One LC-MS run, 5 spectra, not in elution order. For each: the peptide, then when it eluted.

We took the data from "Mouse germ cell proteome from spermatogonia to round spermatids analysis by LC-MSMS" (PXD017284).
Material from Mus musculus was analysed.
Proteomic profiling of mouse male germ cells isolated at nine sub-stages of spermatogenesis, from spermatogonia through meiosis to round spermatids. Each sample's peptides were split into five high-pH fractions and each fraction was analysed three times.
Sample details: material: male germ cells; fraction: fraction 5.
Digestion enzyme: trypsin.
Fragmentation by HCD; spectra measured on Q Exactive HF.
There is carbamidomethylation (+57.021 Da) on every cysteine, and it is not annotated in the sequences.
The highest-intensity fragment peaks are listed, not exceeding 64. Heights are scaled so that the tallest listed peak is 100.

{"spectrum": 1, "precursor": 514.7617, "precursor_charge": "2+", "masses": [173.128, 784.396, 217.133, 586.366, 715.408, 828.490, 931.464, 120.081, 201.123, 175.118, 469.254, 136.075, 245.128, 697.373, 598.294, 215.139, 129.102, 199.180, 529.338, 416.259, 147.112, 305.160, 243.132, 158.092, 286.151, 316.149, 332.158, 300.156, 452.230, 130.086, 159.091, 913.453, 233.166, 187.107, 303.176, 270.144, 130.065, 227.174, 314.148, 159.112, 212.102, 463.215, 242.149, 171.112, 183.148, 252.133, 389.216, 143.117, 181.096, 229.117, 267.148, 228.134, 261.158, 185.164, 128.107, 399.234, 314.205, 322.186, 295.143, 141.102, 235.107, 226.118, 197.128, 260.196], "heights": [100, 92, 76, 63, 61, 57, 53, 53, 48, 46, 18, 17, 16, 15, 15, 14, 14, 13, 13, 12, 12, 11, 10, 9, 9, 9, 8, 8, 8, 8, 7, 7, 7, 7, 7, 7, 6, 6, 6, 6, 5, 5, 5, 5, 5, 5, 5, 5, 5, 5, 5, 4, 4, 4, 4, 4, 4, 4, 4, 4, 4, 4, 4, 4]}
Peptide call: PFSVEFFR, secure, 99%
Ion assignments: immonium F at 120.081; y1-NH3 at 158.092; int(SV-CO) at 159.112; y1 at 175.118; int(SV) at 187.107; int(VE-CO) at 201.123; a2 at 217.133; int(VE) at 229.117; int(FS) at 235.107; b2 at 245.128; int(FF-CO) at 267.148; int(FF) at 295.143; y2-NH3 at 305.160; b3-H2O at 314.148; int(SVE) at 316.149; y2 at 322.186; b3 at 332.158; y3-NH3 at 452.230; int(FSVE) at 463.215; y3 at 469.254; y4 at 598.294; y6 at 784.396; y7-H2O at 913.453; y7 at 931.464
Elution time: 74.2 minutes

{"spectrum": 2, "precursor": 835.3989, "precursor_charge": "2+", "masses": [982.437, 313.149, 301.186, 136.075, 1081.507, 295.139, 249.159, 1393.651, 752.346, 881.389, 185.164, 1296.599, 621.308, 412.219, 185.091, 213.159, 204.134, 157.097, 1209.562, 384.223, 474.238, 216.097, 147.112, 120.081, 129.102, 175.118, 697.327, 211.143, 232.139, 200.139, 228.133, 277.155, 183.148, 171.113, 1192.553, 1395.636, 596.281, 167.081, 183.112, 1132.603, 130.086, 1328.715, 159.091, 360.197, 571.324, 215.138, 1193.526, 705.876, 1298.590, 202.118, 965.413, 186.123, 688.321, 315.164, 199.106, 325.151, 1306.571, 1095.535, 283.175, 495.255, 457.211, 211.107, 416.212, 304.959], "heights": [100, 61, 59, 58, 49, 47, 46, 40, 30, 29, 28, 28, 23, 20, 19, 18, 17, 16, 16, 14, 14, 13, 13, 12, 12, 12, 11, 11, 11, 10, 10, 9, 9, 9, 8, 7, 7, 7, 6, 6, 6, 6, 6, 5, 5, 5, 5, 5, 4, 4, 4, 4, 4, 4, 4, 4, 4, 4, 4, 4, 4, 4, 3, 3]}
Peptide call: YLPSQVTEMFNQGR, secure, 99%
Ion assignments: immonium F at 120.081; immonium Y at 136.075; int(PS-CO) at 157.097; int(PS-H2O) at 167.081; y1 at 175.118; int(LP-CO) at 183.148; int(PS) at 185.091; int(QV-CO) at 200.139; int(LP) at 211.143; int(SQ) at 216.097; int(QV) at 228.133; y2 at 232.139; a2 at 249.159; b2 at 277.155; int(PSQ-H2O) at 295.139; int(PSQ) at 313.149; int(SQV) at 315.164; y3 at 360.197; int(PSQV) at 412.219; int(SQVT) at 416.212; y4-NH3 at 457.211; y4 at 474.238; y10-H2O^2+ at 596.281; y5 at 621.308; y12-H2O^2+ at 688.321; y12^2+ at 697.327; y6 at 752.346; y7 at 881.389; y8-NH3 at 965.413; y8 at 982.437; y9 at 1081.507; y10 at 1209.562; y11 at 1296.599; y12 at 1393.651
Elution time: 72.3 minutes

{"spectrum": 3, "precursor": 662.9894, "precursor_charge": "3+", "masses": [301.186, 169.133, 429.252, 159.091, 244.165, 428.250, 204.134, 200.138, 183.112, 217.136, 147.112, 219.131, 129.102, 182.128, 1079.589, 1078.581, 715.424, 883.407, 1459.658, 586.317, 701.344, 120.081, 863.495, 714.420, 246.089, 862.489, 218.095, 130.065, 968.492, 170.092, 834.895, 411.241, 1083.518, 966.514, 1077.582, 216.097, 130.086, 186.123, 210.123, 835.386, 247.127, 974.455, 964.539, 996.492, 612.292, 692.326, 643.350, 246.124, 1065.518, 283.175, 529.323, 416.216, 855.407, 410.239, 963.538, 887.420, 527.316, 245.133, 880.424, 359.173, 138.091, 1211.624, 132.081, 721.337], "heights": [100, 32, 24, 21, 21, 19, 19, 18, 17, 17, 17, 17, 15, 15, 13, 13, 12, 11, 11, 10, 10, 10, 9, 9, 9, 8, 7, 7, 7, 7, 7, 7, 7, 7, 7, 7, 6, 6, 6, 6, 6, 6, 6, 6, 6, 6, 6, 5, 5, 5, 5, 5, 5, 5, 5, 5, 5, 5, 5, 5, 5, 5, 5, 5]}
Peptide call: QVMNRPSSISWDGLDPGK, secure, 99%
Ion assignments: y1-H2O at 129.102; y1-NH3 at 130.086; y1 at 147.112; immonium W at 159.091; y2-H2O at 186.123; a2 at 200.138; y2 at 204.134; b2-H2O at 210.123; int(MN-CO) at 218.095; int(MN) at 246.089; y3-H2O at 283.175; y3 at 301.186; b3 at 359.173; y4 at 416.216; y6 at 586.317; b5-NH3 at 612.292; b12-H2O^2+ at 692.326; y7 at 701.344; b15-H2O^2+ at 834.895; b15-NH3^2+ at 835.386; y16^2+ at 880.424; b8-NH3 at 883.407; y8 at 887.420; y9 at 974.455; b9-NH3 at 996.492; b10-NH3 at 1083.518
Elution time: 57.3 minutes

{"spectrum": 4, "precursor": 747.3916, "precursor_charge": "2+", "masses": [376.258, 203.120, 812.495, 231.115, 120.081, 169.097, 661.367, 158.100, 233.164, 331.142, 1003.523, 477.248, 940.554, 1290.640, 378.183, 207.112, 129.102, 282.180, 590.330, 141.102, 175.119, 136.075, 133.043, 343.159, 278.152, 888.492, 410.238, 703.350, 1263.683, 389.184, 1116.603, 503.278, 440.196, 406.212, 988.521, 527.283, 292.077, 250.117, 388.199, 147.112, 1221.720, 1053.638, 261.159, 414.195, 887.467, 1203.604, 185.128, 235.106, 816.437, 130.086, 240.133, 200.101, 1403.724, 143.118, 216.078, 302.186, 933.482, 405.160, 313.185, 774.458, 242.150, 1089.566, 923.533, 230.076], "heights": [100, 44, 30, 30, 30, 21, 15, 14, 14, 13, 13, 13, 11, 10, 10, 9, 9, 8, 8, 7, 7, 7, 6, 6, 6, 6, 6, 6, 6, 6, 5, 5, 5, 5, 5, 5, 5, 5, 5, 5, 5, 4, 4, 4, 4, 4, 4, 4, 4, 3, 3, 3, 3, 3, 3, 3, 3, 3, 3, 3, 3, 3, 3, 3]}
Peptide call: MVFIN[Deamidated]NIALAQMK, secure, 98%
Ion assignments: immonium F at 120.081; y1-H2O at 129.102; y1-NH3 at 130.086; y1 at 147.112; a2 at 203.120; b2 at 231.115; y2 at 278.152; int(LAQ) at 313.185; int(AQM) at 331.142; int(IN[Deamidated]N) at 343.159; b3 at 378.183; y3-H2O at 388.199; y3-NH3 at 389.184; y3 at 406.212; int(N[Deamidated]NIA) at 414.195; y4 at 477.248; y5 at 590.330; y6 at 661.367; y7 at 774.458; y8 at 888.492; y9 at 1003.523; y10 at 1116.603; y11 at 1263.683
Elution time: 78.3 minutes

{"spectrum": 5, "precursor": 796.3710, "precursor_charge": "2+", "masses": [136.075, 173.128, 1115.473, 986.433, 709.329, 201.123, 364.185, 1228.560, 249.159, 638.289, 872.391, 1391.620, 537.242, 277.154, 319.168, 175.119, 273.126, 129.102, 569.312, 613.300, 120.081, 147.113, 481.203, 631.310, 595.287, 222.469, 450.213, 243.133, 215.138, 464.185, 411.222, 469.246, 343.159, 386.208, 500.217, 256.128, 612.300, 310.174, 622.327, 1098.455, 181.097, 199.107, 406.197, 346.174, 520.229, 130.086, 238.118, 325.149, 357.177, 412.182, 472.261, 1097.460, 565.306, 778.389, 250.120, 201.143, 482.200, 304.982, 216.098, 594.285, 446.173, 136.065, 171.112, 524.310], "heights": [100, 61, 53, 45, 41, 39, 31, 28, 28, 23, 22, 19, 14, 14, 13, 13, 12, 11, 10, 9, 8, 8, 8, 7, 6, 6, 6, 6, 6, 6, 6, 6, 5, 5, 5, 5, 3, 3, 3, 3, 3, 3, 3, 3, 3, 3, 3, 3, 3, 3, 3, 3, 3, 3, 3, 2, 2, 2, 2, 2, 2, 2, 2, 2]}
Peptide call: SIYLENYATSMGSR, secure, 99%
Ion assignments: immonium Y at 136.075; a2 at 173.128; y1 at 175.119; b2 at 201.123; int(LE-CO) at 215.138; int(LE) at 243.133; int(IY-CO) at 249.159; int(IY) at 277.154; y3 at 319.168; b3-H2O at 346.174; int(LEN) at 357.177; b3 at 364.185; int(YLE) at 406.197; y4 at 450.213; y5 at 537.242; y6 at 638.289; y7 at 709.329; y8 at 872.391; y9 at 986.433; y10-H2O at 1097.460; y10-NH3 at 1098.455; y10 at 1115.473; y11 at 1228.560; y12 at 1391.620
Elution time: 60.8 minutes